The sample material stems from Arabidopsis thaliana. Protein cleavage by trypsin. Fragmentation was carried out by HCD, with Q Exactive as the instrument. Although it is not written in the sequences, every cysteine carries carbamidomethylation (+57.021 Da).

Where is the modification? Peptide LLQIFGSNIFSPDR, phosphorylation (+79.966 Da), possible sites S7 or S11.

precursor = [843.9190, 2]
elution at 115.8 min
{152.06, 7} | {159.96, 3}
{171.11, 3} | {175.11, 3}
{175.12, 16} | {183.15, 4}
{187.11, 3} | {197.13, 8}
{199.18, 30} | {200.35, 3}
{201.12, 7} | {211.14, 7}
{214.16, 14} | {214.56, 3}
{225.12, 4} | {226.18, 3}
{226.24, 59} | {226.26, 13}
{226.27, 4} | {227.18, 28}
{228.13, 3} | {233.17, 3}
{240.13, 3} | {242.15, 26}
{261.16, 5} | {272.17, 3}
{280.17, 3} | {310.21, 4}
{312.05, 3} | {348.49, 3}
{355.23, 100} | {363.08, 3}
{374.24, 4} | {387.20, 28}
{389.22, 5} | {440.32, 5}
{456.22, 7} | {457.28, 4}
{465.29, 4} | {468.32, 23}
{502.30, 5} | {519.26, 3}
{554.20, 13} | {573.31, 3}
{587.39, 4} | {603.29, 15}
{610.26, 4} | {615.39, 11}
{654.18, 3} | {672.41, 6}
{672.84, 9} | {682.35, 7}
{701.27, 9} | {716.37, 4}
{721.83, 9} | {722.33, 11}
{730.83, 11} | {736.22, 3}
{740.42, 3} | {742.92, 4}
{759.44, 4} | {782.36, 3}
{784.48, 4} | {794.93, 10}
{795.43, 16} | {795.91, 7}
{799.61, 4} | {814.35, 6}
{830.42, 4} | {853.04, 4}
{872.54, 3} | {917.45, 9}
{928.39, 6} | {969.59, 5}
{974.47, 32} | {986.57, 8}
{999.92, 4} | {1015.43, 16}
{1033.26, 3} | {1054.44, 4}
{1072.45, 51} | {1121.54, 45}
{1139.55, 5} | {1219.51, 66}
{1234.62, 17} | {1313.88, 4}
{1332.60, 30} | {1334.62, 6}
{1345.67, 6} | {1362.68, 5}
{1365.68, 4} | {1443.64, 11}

The site is S11: LLQIFGSNIFS[Phospho]PDR. Fits S11, not S7: y4 at 554.20, y5 at 701.27 and b9 at 986.57.

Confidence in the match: 0.99
Interpreted peaks: 175.12 [y1 +R]; 387.20 [y3 +PD]; 554.20 [y4 +S[Phospho]]; 701.27 [y5 +F]; 814.35 [y6 +I]; 928.39 [y7 +N]; 1015.43 [y8 +S]; 1072.45 [y9 +G]; 1219.51 [y10 +F]; 610.26 [y10^2+]; 1332.60 [y11 +I]; 730.83 [y12^2+ +Q]; 227.18 [b2 +LL]; 355.23 [b3 +Q]; 468.32 [b4 +I]; 615.39 [b5 +F]; 672.41 [b6 +G]; 759.44 [b7 +S]; 986.57 [b9 +NI]; 456.22 [y4-H3PO4]; 603.29 [y5-H3PO4]; 716.37 [y6-H3PO4]; 830.42 [y7-H3PO4]; 917.45 [y8-H3PO4]; 974.47 [y9-H3PO4]; 1054.44 [y9-H2O]; 1121.54 [y10-H3PO4]; 1234.62 [y11-H3PO4]; 1362.68 [y12-H3PO4]; 1443.64 [y12-NH3]; 721.83 [y12-H2O^2+]; 199.18 [a2]; 440.32 [a4]; 587.39 [a5]; 794.93 [precursor-H3PO4^2+]; 214.16 [int(LQ-CO)]; 228.13 [int(NI)]; 233.17 [int(IF-CO)]; 242.15 [int(LQ)]; 261.16 [int(IF)]; 389.22 [int(QIF)]; 502.30 [int(LQIF)]; 722.33 [y12-H2O^2+ 13C]; 795.43 [precursor-H3PO4^2+ 13C]